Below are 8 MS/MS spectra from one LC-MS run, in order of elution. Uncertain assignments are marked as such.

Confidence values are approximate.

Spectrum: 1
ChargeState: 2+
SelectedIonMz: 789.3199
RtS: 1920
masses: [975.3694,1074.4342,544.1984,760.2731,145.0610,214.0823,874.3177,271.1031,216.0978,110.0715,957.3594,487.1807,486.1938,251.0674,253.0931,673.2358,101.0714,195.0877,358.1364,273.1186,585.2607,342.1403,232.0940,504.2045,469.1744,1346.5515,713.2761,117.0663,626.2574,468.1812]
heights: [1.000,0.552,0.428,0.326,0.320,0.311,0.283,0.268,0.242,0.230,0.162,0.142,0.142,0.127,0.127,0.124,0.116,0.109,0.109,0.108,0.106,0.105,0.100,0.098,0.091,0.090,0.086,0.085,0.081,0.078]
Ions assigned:
487.1807 → y4
544.1984 → y5 +G
673.2358 → y6 +E
760.2731 → y7 +S
874.3177 → y8 +N
975.3694 → y9 +T
1074.4342 → y10 +V
1346.5515 → y13 +GSQ
145.0610 → b2 +GS
232.0940 → b3 +S
504.2045 → b6 +GSQ
469.1744 → y4-H2O
957.3594 → y9-H2O
214.0823 → b3-H2O
271.1031 → b4-H2O
358.1364 → b5-H2O
486.1938 → b6-H2O
585.2607 → b7-H2O
117.0663 → a2
195.0877 → internal GH
216.0978 → internal SQ
273.1186 → internal GSQ
101.0714 → immonium Q
110.0715 → immonium H
Matches:
1) GSSGSQVTNSEGHSED, confident

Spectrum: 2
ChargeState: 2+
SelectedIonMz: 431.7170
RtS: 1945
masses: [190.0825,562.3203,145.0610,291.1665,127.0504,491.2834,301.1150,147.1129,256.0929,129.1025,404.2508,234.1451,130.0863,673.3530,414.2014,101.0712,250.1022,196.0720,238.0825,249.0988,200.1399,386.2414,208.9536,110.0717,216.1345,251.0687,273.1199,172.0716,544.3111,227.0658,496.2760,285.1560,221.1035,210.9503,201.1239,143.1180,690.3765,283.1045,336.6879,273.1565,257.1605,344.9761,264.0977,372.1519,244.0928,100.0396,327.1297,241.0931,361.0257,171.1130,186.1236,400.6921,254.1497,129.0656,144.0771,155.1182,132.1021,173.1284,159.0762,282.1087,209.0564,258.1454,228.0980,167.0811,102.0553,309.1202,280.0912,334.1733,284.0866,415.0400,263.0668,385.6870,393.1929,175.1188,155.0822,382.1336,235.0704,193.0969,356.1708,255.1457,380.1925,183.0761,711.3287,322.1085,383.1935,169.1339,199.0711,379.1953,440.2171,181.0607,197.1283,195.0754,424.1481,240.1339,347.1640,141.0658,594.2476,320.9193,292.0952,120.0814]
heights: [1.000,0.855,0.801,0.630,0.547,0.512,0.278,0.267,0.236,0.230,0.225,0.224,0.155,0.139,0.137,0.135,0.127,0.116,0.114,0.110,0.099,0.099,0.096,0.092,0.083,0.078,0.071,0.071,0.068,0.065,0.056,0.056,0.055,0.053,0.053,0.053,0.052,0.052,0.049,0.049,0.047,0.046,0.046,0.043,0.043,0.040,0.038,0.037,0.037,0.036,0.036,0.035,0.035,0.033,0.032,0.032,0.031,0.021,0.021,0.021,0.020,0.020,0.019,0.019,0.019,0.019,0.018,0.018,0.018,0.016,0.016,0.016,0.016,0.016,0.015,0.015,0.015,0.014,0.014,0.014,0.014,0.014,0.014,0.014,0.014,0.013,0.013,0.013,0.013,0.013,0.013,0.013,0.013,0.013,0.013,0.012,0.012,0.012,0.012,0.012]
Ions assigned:
147.1129 → y1 +K
234.1451 → y2 +S
291.1665 → y3 +G
404.2508 → y4 +L
491.2834 → y5 +S
562.3203 → y6 +A
690.3765 → y7 +Q
301.1150 → b2 +[Carbamidomethyl]-DQ
372.1519 → b3 +A
129.1025 → y1-H2O
130.0863 → y1-NH3
216.1345 → y2-H2O
273.1565 → y3-H2O
386.2414 → y4-H2O
544.3111 → y6-H2O
673.3530 → y7-NH3
336.6879 → y7-H2O++
283.1045 → b2-H2O
284.0866 → b2-NH3
145.0610 → a1
273.1199 → a2
141.0658 → internal AS-H2O
143.1180 → internal LG-CO
159.0762 → internal AS
171.1130 → internal LG
173.1284 → internal SL-CO
201.1239 → internal SL
240.1339 → internal SLG-H2O
258.1454 → internal SLG
101.0712 → immonium Q
Matches:
1) [Carbamidomethyl]-DQASLGSK, fairly confident

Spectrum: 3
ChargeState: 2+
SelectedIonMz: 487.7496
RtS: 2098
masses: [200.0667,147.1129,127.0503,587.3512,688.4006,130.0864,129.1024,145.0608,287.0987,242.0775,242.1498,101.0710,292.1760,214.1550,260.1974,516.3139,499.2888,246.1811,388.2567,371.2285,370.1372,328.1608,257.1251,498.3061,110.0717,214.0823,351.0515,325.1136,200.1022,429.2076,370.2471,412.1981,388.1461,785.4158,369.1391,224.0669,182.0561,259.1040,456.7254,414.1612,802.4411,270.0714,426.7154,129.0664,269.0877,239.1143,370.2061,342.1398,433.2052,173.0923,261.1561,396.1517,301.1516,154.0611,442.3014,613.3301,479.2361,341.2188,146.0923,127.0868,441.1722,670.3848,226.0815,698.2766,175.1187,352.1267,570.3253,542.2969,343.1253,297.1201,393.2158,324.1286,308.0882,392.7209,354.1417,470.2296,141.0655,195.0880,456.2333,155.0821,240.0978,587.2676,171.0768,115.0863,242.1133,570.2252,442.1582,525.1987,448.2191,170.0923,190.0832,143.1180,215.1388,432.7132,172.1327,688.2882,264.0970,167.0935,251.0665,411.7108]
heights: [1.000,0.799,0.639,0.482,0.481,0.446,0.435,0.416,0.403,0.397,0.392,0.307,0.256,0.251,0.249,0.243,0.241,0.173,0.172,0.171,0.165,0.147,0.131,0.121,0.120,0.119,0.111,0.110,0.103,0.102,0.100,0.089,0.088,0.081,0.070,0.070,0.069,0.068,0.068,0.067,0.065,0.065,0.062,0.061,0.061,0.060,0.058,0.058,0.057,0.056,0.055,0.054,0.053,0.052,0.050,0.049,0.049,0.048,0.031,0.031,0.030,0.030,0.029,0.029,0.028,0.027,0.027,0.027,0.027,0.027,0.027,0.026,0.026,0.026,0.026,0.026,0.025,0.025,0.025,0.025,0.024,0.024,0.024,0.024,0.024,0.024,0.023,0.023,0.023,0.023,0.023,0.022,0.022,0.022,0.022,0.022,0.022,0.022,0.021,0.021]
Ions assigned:
147.1129 → y1 +K
260.1974 → y2 +I
388.2567 → y3 +Q
516.3139 → y4 +Q
587.3512 → y5 +A
688.4006 → y6 +T
802.4411 → y7 +N
287.0987 → b2 +[Carbamidomethyl]-DN
388.1461 → b3 +T
129.1024 → y1-H2O
130.0864 → y1-NH3
370.2471 → y3-H2O
371.2285 → y3-NH3
498.3061 → y4-H2O
499.2888 → y4-NH3
570.3253 → y5-NH3
670.3848 → y6-H2O
785.4158 → y7-NH3
392.7209 → y7-H2O++
393.2158 → y7-NH3++
269.0877 → b2-H2O
270.0714 → b2-NH3
370.1372 → b3-H2O
441.1722 → b4-H2O
442.1582 → b4-NH3
698.2766 → b6-NH3
145.0608 → a1
259.1040 → a2
479.2361 → parent-NH3++
155.0821 → internal TA-H2O
173.0923 → internal TA
200.1022 → internal AQ
214.1550 → internal QI-CO
242.1498 → internal QI
257.1251 → internal QQ
301.1516 → internal TAQ
328.1608 → internal AQQ
370.2061 → internal QQI
429.2076 → internal TAQQ
101.0710 → immonium Q
Matches:
1) [Carbamidomethyl]-DNTAQQIK, leaning
2) D[Carbamidomethyl]NTAQQIK, doubtful
Too few site-determining ions to place the modification firmly.

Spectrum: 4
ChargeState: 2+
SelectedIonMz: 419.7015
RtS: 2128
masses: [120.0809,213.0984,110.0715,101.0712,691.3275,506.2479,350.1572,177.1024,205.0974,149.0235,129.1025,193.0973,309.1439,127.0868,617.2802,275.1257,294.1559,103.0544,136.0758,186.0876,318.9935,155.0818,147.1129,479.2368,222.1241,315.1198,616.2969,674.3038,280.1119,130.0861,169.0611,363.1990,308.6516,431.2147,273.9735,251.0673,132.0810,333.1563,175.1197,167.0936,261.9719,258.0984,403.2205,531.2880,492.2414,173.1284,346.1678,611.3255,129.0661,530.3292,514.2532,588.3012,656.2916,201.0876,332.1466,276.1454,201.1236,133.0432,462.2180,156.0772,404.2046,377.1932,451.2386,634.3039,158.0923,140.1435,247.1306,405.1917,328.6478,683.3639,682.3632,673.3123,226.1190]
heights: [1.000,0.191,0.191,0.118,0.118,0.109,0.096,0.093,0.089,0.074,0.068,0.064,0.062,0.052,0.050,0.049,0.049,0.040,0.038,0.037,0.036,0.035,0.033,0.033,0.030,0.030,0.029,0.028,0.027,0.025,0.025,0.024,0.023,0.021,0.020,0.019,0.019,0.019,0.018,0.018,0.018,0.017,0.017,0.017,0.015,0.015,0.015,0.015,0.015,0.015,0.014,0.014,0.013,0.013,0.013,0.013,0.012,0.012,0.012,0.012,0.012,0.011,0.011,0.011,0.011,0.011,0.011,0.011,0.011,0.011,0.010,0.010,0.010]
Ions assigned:
213.0984 → y2 +HG
350.1572 → y3 +H
506.2479 → y5 +GV
634.3039 → y6 +Q
691.3275 → y7 +G
346.1678 → y7++
205.0974 → b2 +FG
333.1563 → b3 +Q
332.1466 → y3-H2O
431.2147 → y4-H2O
617.2802 → y6-NH3
309.1439 → y6-NH3++
674.3038 → y7-NH3
177.1024 → a2
158.0923 → internal GQ-CO
186.0876 → internal GQ
247.1306 → internal HH-CO
275.1257 → internal HH
294.1559 → internal GVH
101.0712 → immonium Q
110.0715 → immonium H
120.0809 → immonium F
Matches:
1) FGQGVHHG, fairly confident

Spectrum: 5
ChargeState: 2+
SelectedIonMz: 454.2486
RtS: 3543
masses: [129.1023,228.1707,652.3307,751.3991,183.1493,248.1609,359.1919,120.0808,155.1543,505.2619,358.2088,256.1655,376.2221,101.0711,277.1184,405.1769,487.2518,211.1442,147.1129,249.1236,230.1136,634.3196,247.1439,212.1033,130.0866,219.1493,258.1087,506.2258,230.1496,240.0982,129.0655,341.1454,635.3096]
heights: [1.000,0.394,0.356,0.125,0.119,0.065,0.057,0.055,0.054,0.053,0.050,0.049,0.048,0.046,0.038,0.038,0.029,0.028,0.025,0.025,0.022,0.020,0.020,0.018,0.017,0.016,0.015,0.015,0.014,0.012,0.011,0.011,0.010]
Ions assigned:
147.1129 → y1 +K
248.1609 → y2 +T
376.2221 → y3 +Q
505.2619 → y4 +E
652.3307 → y5 +F
751.3991 → y6 +V
256.1655 → b2 +[Carbamidomethyl]-VV
130.0866 → y1-NH3
230.1496 → y2-H2O
358.2088 → y3-H2O
359.1919 → y3-NH3
487.2518 → y4-H2O
634.3196 → y5-H2O
635.3096 → y5-NH3
129.1023 → a1
228.1707 → a2
212.1033 → internal QT-H2O
219.1493 → internal VF-CO
230.1136 → internal QT
240.0982 → internal EQ-H2O
247.1439 → internal VF
249.1236 → internal FE-CO
258.1087 → internal EQ
277.1184 → internal FE
405.1769 → internal FEQ
506.2258 → internal FEQT
101.0711 → immonium Q
120.0808 → immonium F
Matches:
1) [Carbamidomethyl]-VVFEQTK, fairly confident

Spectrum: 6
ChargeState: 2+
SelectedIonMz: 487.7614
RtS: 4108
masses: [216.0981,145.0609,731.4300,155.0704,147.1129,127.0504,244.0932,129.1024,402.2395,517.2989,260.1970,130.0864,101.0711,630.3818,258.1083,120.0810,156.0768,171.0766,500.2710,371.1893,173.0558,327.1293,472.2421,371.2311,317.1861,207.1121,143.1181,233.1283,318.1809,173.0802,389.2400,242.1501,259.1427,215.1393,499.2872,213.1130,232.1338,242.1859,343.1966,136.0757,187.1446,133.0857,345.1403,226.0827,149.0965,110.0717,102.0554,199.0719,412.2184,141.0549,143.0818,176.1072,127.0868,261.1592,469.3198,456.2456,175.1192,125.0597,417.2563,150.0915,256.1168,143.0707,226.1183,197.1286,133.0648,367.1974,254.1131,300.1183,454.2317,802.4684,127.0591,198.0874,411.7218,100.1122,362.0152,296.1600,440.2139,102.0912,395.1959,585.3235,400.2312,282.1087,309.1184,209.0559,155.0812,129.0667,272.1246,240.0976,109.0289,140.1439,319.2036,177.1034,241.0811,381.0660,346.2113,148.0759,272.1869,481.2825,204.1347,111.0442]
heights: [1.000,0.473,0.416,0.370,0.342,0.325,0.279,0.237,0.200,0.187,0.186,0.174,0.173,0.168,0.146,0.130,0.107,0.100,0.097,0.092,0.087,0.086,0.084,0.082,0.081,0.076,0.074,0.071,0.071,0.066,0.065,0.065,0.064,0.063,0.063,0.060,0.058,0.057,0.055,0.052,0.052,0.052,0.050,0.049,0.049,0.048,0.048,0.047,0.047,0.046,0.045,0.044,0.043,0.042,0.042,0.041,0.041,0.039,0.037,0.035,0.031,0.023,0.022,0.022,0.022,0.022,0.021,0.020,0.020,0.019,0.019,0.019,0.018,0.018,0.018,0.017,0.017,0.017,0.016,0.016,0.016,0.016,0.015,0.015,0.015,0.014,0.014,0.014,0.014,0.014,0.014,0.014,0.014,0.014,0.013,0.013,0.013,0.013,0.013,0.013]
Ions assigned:
147.1129 → y1 +K
260.1970 → y2 +L
389.2400 → y3 +E
517.2989 → y4 +Q
630.3818 → y5 +I
731.4300 → y6 +T
802.4684 → y7 +A
173.0558 → b1 +[Carbamidomethyl]-D
244.0932 → b2 +A
345.1403 → b3 +T
129.1024 → y1-H2O
130.0864 → y1-NH3
242.1859 → y2-H2O
371.2311 → y3-H2O
499.2872 → y4-H2O
500.2710 → y4-NH3
226.0827 → b2-H2O
327.1293 → b3-H2O
440.2139 → b4-H2O
145.0609 → a1
216.0981 → a2
187.1446 → internal TI-CO
197.1286 → internal TI-H2O
215.1393 → internal TI
240.0976 → internal QE-H2O
242.1501 → internal IQ
258.1083 → internal QE
343.1966 → internal TIQ
472.2421 → internal TIQE
101.0711 → immonium Q
102.0554 → immonium E
Matches:
1) [Carbamidomethyl]-DATIQELK, fairly confident

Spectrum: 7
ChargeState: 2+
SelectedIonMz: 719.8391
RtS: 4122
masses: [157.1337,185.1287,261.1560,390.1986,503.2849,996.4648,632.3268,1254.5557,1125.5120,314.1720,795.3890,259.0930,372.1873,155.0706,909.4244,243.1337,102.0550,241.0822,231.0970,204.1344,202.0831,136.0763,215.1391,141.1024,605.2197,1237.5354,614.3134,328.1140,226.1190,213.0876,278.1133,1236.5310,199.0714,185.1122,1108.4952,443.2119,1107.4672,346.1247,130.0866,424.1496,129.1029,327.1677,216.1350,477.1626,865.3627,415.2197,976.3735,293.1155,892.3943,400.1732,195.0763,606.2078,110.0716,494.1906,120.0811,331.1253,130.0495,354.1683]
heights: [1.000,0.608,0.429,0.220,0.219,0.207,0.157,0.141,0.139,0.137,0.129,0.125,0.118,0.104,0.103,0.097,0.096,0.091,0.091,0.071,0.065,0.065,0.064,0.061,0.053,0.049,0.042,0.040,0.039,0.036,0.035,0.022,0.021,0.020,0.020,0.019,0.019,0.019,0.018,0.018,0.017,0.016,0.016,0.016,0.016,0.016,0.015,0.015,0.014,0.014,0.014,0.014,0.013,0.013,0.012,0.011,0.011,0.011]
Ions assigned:
204.1344 → y2 +GK
390.1986 → y3 +E[Carbamidomethyl]
503.2849 → y4 +L
632.3268 → y5 +E
795.3890 → y6 +Y
909.4244 → y7 +N
996.4648 → y8 +S
1125.5120 → y9 +E
1254.5557 → y10 +E
185.1287 → b2 +AL
314.1720 → b3 +E
443.2119 → b4 +E
129.1029 → y1-H2O
130.0866 → y1-NH3
372.1873 → y3-H2O
614.3134 → y5-H2O
1236.5310 → y10-H2O
1237.5354 → y10-NH3
157.1337 → a2
415.2197 → a4
202.0831 → internal SN
215.1391 → internal LE-CO
231.0970 → internal EE-CO
241.0822 → internal EE-H2O
243.1337 → internal LE
259.0930 → internal EE
278.1133 → internal NY
293.1155 → internal YE
328.1140 → internal EES-H2O
331.1253 → internal ESN
346.1247 → internal EES
494.1906 → internal ESNY
102.0550 → immonium E
136.0763 → immonium Y
Matches:
1) ALEESNYELE[Carbamidomethyl]GK, leaning

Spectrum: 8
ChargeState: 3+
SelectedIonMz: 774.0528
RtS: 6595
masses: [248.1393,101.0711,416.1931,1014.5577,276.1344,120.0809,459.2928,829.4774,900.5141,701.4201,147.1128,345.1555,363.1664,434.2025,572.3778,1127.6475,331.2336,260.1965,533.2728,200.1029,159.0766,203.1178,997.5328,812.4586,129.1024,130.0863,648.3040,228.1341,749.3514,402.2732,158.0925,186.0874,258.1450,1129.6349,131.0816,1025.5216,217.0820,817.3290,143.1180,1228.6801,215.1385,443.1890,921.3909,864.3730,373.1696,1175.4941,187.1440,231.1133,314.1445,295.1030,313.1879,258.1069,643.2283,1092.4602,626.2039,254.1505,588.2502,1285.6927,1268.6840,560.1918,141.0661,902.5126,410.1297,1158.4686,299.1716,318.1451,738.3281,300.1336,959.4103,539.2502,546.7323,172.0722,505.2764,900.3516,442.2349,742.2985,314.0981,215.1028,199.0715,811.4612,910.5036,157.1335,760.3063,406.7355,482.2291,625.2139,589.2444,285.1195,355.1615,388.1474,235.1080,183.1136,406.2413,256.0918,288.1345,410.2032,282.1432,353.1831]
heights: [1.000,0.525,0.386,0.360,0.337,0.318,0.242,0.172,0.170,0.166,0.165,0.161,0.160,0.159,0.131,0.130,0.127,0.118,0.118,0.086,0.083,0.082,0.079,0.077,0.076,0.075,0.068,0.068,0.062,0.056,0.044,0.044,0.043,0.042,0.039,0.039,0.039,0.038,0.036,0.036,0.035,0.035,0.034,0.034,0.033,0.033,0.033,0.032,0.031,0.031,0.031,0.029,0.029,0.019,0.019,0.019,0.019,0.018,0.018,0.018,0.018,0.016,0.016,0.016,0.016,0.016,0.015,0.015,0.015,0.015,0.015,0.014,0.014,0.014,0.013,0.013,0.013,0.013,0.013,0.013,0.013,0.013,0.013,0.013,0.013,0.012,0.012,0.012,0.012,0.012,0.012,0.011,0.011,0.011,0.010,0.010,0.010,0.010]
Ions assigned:
147.1128 → y1 +K
260.1965 → y2 +L
331.2336 → y3 +A
402.2732 → y4 +A
459.2928 → y5 +G
572.3778 → y6 +L
701.4201 → y7 +E
829.4774 → y8 +Q
900.5141 → y9 +A
1014.5577 → y10 +N
1127.6475 → y11 +I
1228.6801 → y12 +T
276.1344 → b2 +[Carbamidomethyl]-AF
363.1664 → b3 +S
434.2025 → b4 +A
533.2728 → b5 +V
648.3040 → b6 +D
749.3514 → b7 +T
864.3730 → b8 +D
921.3909 → b9 +G
1092.4602 → b11 +NG
129.1024 → y1-H2O
130.0863 → y1-NH3
811.4612 → y8-H2O
812.4586 → y8-NH3
406.2413 → y8-H2O++
997.5328 → y10-NH3
1268.6840 → y13-NH3
345.1555 → b3-H2O
416.1931 → b4-H2O
1175.4941 → b12-H2O
101.0711 → a1
248.1393 → a2
505.2764 → a5
131.0816 → internal SA-CO
141.0661 → internal SA-H2O
158.0925 → internal NA-CO
159.0766 → internal SA
172.0722 → internal GN
186.0874 → internal NA
187.1440 → internal TI-CO
199.0715 → internal DT-H2O
200.1029 → internal AQ
215.1028 → internal VD
215.1385 → internal TI
217.0820 → internal DT
228.1341 → internal IN
235.1080 → internal FS
258.1069 → internal QE
258.1450 → internal SAV
299.1716 → internal INA
313.1879 → internal LGAA
314.1445 → internal NAQ
373.1696 → internal SAVD
388.1474 → internal TDGN
443.1890 → internal NAQE
120.0809 → immonium F
Matches:
1) [Carbamidomethyl]-AFSAVDTDGNGTINAQELGAALK, leaning

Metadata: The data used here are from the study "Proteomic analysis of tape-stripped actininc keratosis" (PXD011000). This sample is of Homo sapiens origin. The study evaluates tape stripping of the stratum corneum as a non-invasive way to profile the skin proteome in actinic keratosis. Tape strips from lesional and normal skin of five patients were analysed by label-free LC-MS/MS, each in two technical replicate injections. Proteolysis: trypsin. The peptide ions were fragmented by HCD; the mass spectrometer was Q Exactive.